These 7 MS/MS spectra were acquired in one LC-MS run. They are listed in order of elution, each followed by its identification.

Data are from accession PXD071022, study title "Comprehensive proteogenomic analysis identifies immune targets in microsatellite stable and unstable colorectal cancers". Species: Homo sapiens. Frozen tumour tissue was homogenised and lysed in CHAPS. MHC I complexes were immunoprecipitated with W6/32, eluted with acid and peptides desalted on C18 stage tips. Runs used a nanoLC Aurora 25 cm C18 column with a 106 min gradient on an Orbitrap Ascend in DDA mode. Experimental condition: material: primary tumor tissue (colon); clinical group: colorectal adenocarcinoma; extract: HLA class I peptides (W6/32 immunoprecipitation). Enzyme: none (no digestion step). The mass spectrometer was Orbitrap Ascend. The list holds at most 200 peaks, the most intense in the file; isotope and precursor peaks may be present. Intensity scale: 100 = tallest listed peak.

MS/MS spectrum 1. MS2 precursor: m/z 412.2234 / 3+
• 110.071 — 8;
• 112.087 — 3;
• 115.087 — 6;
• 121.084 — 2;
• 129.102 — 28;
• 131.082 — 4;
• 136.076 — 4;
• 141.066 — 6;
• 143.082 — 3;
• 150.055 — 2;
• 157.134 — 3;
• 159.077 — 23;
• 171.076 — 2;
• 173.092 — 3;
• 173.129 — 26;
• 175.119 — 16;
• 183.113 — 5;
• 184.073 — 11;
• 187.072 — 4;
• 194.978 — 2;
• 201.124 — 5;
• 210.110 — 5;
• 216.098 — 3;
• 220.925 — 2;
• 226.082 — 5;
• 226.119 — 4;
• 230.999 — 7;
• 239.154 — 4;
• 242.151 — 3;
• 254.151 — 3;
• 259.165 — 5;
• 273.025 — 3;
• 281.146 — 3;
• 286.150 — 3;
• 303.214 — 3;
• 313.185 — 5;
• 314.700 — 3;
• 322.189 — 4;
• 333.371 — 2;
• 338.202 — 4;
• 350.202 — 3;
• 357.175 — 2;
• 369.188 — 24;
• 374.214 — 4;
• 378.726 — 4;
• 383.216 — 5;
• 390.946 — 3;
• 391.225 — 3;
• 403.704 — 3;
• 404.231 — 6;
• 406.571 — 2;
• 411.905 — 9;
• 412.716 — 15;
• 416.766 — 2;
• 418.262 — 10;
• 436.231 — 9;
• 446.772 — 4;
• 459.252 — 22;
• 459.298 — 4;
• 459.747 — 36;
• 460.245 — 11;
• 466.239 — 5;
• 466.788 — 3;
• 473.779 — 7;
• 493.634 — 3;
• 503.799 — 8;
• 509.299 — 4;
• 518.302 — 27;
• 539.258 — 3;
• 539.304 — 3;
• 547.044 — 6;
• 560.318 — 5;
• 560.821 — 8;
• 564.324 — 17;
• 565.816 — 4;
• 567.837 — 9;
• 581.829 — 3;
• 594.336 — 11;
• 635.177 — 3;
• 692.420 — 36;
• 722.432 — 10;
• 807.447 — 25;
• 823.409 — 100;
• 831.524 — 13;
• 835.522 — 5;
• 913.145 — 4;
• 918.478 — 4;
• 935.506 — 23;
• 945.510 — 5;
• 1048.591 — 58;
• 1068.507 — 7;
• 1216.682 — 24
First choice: DAIQDKKNFR
Estimated confidence: 99%
Mass error: +1.4 ppm
Source protein: Stalled ribosome sensor GCN1 (GCN1, Q92616)
Precursor neutral mass: 1233.648 Da
Fragment annotation:
- imm R-NH3, 112.087
- a2, 159.077
- y1, 175.119
- b2, 187.072
- internal AIQ, 313.185
- y2, 322.189
- y5-NH3(2+), 338.202
- y8(3+), 350.202
- internal IQD, 357.175
- y6(2+), 404.231
- y3, 436.231
- y7-H2O(2+), 459.252
- y7-NH3(2+), 459.747
- y7-NH3(2+) 13C, 460.245
- y9(2+), 560.318
- y4, 564.324
- y5, 692.420
- y6, 807.447
- y7-NH3, 918.478
- y7, 935.506
- y8, 1048.591

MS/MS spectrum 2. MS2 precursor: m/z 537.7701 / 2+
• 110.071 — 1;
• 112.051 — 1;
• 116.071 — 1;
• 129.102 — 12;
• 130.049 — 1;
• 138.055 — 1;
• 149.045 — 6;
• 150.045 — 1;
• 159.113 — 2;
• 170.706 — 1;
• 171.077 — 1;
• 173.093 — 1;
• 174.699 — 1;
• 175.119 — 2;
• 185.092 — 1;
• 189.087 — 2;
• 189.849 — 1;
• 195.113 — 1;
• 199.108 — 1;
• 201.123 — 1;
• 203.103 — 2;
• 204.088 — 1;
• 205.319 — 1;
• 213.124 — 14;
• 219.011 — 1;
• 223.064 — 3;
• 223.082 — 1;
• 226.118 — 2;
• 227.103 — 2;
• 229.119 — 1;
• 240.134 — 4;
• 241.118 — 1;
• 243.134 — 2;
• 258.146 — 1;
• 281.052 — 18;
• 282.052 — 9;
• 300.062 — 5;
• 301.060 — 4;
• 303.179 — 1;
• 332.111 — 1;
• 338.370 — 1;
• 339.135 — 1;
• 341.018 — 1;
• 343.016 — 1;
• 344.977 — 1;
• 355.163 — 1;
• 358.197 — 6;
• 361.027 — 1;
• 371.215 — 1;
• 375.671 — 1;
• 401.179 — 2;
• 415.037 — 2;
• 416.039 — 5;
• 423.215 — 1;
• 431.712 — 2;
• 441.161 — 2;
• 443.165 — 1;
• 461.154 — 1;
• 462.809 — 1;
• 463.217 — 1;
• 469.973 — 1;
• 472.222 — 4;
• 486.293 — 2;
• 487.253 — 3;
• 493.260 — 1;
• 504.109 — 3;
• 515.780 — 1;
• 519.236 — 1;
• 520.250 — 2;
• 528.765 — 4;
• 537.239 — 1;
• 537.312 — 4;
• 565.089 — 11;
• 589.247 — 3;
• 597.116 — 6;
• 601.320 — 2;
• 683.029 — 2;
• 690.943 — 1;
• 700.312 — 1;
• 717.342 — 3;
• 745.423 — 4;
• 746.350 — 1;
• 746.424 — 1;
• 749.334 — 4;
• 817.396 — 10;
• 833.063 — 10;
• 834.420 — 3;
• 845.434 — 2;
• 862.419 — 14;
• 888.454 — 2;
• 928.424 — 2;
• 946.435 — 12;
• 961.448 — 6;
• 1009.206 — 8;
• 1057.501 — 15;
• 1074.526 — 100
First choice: KESEDKPEI
Estimated confidence: 99%
Mass error: +1.5 ppm
Source protein: Heat shock protein HSP 90-alpha (HSP90AA1, P07900)
Precursor neutral mass: 1073.526 Da
Fragment annotation:
- b2-H2O, 240.134
- b2-NH3, 241.118
- y2-H2O, 243.134
- b2, 258.146
- y3, 358.197
- b8-H2O(2+), 463.217
- b8(2+), 472.222
- y4, 486.293
- precursor-H2O(2+), 528.765
- b5, 589.247
- y5, 601.320
- b6-NH3, 700.312
- b6, 717.342
- y7, 817.396
- y8-H2O, 928.424
- y8, 946.435
- precursor, 1074.526

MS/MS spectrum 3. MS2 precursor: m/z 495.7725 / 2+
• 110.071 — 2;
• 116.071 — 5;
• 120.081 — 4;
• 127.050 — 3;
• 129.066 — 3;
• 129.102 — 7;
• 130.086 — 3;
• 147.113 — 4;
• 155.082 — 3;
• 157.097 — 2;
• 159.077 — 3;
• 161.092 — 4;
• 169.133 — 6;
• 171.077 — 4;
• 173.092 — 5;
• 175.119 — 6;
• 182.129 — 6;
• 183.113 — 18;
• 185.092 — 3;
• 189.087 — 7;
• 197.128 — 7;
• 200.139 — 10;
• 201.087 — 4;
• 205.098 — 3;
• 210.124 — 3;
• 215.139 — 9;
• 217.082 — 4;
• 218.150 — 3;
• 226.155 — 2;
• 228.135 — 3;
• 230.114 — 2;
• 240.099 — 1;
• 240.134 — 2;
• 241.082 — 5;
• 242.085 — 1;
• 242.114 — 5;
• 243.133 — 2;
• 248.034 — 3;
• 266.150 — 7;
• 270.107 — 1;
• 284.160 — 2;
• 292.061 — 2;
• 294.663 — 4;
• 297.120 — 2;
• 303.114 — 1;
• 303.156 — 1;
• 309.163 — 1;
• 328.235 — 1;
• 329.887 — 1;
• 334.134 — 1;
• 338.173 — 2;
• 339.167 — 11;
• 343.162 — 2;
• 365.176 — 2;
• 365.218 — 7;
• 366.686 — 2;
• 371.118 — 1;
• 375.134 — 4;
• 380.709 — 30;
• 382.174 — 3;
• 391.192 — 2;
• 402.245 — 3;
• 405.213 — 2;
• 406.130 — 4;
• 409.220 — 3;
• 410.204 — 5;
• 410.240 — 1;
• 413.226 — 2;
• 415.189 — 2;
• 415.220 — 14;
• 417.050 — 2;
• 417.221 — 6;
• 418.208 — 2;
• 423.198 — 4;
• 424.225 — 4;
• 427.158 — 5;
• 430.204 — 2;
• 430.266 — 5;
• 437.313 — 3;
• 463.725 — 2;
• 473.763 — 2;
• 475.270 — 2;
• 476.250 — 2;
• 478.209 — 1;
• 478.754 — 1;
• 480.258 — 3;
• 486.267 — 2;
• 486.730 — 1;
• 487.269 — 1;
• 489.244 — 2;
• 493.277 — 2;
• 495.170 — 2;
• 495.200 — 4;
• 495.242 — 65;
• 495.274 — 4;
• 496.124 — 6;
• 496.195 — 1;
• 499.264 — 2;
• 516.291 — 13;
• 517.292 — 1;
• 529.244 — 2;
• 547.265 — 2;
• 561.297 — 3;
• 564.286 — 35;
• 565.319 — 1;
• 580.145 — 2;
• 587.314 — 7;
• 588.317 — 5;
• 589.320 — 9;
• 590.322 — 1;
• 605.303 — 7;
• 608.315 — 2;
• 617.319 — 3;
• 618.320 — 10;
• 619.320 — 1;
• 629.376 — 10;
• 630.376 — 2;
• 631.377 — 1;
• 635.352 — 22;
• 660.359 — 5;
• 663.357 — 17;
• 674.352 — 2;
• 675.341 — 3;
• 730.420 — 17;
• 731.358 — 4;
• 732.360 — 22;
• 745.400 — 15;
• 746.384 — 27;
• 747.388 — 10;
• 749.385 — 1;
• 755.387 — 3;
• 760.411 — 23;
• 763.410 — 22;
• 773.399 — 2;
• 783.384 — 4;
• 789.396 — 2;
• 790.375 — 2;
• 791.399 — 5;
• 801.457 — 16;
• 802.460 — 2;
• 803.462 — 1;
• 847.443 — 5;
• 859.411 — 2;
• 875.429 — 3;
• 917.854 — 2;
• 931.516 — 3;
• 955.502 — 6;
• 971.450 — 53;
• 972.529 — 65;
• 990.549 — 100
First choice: QVQAAQFAK
Estimated confidence: 99%
Mass error: +1.0 ppm
Source protein: Biogenesis of lysosome-related organelles complex 1 subunit 1 (BLOC1S1, P78537)
Precursor neutral mass: 989.530 Da
Fragment annotation:
- imm F, 120.081
- y1-H2O, 129.102
- y1-NH3, 130.086
- y1, 147.113
- a2, 200.139
- b2-H2O, 210.124
- y2, 218.150
- b2, 228.135
- b3-NH3, 339.167
- y3, 365.218
- b4-H2O, 409.220
- b4-NH3, 410.204
- y4-H2O, 475.270
- y4-NH3, 476.250
- b5-H2O, 480.258
- y4, 493.277
- b6-H2O, 608.315
- y6-NH3, 618.320
- y6-NH3 13C, 619.320
- y6, 635.352
- a7, 745.400
- y7-NH3, 746.384
- y7-NH3 13C, 747.388
- b7-H2O, 755.387
- y7, 763.410
- b7, 773.399
Probably mixed in: TSATINGGLR, charge 2, m/z 495.27; its peaks: y1 175.119, b2 189.087, y4 402.245, y5 516.291, y6 629.376, y7 730.420, y8 801.457

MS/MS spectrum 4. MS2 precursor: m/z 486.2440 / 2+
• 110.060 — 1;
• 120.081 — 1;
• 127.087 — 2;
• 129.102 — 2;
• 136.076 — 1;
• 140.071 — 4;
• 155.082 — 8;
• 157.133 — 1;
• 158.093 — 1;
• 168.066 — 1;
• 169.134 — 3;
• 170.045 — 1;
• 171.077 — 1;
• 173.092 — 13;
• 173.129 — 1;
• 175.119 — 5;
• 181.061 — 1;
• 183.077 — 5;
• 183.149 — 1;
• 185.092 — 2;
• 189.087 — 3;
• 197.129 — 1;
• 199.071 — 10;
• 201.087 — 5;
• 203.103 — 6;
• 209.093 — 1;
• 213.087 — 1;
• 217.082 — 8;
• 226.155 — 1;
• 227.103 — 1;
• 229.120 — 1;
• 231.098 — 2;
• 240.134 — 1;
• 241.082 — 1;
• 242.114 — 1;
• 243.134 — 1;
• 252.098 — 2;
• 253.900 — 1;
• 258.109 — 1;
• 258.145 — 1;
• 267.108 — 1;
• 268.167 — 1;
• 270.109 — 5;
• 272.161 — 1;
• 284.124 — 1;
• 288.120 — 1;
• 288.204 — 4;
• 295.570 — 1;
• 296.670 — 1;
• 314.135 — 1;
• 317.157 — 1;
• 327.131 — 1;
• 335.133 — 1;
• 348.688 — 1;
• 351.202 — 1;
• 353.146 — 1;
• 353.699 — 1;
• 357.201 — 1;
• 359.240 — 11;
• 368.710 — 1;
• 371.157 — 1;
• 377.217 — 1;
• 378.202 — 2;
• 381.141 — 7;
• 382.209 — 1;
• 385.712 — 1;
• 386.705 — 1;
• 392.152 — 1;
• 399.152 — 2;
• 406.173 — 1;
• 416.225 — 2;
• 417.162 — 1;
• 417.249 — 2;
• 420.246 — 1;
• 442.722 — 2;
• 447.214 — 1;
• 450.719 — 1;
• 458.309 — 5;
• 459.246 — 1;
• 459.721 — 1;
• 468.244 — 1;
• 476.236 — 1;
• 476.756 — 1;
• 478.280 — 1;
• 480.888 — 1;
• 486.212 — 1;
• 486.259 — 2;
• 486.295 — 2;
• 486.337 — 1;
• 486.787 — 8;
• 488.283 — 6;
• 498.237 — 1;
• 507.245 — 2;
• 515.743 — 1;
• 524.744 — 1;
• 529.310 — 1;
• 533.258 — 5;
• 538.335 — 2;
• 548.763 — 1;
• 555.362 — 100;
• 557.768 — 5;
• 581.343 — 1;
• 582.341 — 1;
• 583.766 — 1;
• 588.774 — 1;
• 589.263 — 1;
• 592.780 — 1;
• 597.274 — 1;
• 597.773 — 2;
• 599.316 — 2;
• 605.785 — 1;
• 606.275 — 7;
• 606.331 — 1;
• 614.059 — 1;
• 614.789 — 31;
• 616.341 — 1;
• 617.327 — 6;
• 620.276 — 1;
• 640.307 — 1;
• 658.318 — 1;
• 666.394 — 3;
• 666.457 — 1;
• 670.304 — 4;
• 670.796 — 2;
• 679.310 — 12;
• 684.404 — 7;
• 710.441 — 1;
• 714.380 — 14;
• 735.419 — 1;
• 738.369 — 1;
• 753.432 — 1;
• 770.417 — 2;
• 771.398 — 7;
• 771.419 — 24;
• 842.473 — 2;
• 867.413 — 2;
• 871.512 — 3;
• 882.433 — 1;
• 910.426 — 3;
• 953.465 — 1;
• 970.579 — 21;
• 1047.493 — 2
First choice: AEGPEAERL
Estimated confidence: 99%
Mass error: +1.5 ppm
Source protein: Plakophilin-3 (PKP3, Q9Y446)
Precursor neutral mass: 970.473 Da
Fragment annotation:
- a2, 173.092
- b2-H2O, 183.077
- b2, 201.087
- b3, 258.109
- y2, 288.204
- y6-H2O(2+), 348.688
- y3, 417.249
- y4, 488.283
- y5-H2O, 599.316
- y5, 617.327
- y6, 714.380
- y7, 771.398
- y8-H2O, 882.433

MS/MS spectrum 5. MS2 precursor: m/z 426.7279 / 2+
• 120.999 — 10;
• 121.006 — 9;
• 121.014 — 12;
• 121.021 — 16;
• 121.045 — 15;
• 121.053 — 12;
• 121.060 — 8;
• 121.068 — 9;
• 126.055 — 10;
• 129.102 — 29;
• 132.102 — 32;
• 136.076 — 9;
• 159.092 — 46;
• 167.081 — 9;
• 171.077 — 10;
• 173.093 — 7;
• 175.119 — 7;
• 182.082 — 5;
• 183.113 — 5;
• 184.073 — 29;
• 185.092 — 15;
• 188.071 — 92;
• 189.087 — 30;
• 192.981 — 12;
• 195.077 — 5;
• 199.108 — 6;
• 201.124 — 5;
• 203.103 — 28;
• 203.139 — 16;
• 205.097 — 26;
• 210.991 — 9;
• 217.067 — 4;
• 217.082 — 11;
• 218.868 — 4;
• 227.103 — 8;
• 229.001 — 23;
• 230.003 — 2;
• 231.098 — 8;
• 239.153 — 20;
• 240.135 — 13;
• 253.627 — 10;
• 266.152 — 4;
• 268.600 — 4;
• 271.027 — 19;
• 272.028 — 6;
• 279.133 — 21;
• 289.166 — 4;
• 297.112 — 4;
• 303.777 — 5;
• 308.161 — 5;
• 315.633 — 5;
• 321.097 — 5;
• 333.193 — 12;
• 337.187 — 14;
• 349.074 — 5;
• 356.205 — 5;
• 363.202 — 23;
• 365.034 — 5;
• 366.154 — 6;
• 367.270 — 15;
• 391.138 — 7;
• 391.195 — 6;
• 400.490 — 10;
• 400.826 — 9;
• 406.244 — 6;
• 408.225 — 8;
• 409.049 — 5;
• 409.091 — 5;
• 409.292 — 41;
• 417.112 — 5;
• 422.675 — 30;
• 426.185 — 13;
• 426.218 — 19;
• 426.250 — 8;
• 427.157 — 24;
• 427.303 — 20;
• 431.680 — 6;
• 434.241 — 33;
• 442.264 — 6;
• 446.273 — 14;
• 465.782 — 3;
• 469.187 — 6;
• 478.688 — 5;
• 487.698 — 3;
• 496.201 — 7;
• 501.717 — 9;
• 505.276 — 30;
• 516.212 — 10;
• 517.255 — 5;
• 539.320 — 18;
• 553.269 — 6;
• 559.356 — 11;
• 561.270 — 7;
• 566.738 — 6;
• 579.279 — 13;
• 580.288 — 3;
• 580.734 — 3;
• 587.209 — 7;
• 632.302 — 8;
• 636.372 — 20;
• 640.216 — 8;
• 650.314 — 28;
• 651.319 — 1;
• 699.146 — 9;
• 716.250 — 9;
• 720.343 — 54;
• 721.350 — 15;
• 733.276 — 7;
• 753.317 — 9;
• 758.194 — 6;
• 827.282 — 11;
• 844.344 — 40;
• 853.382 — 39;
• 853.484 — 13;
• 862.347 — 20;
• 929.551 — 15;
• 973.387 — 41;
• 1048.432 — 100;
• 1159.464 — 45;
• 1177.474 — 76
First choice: SEPPPAAAL
Estimated confidence: 90%
Mass error: +2.8 ppm
Source protein: Innate immunity activator protein (INAVA, Q3KP66)
Precursor neutral mass: 851.441 Da
Fragment annotation:
- y1, 132.102
- a2, 189.087
- y2, 203.139
- b2, 217.082
- y5, 442.264
- y6, 539.320
- b6-H2O, 561.270
- b6, 579.279
- b7-H2O, 632.302
- y7, 636.372
- b7, 650.314
- b7 13C, 651.319

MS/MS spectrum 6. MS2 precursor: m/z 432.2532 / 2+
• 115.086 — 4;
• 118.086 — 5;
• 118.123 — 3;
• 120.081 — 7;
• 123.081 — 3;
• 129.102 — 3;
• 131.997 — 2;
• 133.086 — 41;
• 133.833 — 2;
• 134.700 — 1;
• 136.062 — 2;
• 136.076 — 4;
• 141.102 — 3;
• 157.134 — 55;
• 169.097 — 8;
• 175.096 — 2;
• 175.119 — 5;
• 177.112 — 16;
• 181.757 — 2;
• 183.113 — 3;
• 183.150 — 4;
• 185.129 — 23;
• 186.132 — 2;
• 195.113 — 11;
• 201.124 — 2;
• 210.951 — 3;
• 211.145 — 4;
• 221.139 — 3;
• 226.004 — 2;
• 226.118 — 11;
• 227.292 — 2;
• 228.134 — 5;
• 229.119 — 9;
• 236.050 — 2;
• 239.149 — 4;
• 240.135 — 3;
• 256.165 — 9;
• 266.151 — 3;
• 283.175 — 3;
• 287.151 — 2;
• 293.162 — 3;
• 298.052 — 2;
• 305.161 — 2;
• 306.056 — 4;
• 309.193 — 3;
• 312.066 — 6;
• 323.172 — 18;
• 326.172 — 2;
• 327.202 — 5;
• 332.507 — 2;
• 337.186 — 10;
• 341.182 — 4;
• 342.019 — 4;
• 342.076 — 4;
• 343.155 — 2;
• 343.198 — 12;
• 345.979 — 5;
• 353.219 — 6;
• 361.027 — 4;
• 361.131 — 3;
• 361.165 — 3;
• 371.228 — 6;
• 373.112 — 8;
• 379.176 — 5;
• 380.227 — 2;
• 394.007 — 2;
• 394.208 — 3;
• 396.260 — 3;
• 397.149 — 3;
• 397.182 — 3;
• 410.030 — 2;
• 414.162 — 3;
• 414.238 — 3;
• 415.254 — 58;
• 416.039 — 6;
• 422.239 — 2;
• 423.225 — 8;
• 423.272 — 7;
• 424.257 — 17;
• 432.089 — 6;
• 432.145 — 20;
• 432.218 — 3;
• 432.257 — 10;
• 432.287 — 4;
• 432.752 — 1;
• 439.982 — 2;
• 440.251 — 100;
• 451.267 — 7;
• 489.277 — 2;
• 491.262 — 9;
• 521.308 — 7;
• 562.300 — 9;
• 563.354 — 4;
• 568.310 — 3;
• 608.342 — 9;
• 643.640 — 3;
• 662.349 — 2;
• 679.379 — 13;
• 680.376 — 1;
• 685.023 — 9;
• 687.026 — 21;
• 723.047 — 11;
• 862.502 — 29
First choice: ALAPAPPQV
Estimated confidence: 99%
Mass error: +0.7 ppm
Source protein: Transcription factor p65 (RELA, Q04206)
Precursor neutral mass: 862.492 Da
Fragment annotation:
- y1, 118.086
- a2, 157.134
- b2, 185.129
- b2 13C, 186.132
- y2-H2O, 228.134
- y2-NH3, 229.119
- internal APA, 240.135
- b3, 256.165
- internal PAP, 266.151
- internal PPQ, 323.172
- y3-NH3, 326.172
- internal APAP, 337.186
- y3, 343.198
- b4, 353.219
- internal APPQ, 394.208
- a5, 396.260
- y4-H2O, 422.239
- y4-NH3, 423.225
- b5, 424.257
- precursor(2+), 432.257
- y4, 440.251
- internal PAPPQ, 491.262
- b6, 521.308
- y6, 608.342
- y7-NH3, 662.349
- y7, 679.379
- y7 13C, 680.376

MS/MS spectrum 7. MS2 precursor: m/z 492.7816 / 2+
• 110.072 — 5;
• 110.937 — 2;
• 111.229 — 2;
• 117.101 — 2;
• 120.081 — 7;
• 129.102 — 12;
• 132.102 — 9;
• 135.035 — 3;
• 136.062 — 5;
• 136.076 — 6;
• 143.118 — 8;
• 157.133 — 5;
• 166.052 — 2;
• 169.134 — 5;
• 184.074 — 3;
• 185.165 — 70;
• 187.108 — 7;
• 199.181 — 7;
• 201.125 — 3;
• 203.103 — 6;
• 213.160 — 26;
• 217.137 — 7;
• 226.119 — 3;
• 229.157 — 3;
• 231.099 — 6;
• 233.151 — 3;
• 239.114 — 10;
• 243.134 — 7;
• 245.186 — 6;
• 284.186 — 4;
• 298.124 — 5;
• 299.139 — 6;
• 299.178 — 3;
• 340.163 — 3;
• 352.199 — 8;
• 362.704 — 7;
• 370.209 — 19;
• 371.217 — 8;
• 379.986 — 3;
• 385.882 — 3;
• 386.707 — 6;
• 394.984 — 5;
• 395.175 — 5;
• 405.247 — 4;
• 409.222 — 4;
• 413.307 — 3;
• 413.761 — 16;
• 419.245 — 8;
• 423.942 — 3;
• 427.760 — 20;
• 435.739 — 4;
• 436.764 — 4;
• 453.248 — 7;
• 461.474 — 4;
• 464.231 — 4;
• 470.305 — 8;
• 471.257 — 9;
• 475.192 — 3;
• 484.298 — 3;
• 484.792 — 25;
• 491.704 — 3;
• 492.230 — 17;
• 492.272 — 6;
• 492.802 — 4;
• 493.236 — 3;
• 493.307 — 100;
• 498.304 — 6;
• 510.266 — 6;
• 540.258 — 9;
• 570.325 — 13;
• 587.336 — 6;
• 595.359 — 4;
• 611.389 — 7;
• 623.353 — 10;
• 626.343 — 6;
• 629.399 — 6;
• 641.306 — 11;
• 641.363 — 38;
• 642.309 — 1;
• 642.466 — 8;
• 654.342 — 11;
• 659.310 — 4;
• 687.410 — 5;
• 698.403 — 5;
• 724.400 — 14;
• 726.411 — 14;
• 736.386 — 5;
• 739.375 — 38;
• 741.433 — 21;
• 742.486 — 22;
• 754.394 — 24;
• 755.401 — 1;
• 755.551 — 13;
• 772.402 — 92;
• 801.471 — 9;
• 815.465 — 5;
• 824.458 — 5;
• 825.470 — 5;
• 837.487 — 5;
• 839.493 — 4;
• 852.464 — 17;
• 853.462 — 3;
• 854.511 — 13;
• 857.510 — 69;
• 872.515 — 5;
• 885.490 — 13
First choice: VLMAVTHTL
Estimated confidence: 99%
Mass error: +1.3 ppm
Source protein: Ectonucleoside triphosphate diphosphohydrolase 2 (ENTPD2, Q9Y5L3)
Precursor neutral mass: 983.549 Da
Fragment annotation:
- imm H, 110.072
- y1, 132.102
- a2, 185.165
- b2, 213.160
- y2, 233.151
- internal THT, 340.163
- y3-H2O, 352.199
- y3, 370.209
- y7(2+), 386.707
- internal AVTH, 409.222
- y4-H2O, 453.248
- y4, 471.257
- y5, 570.325
- y6-H2O, 623.353
- y6, 641.363
- y7-H2O, 754.394
- y7-H2O 13C, 755.401
- y7, 772.402
- y8, 885.490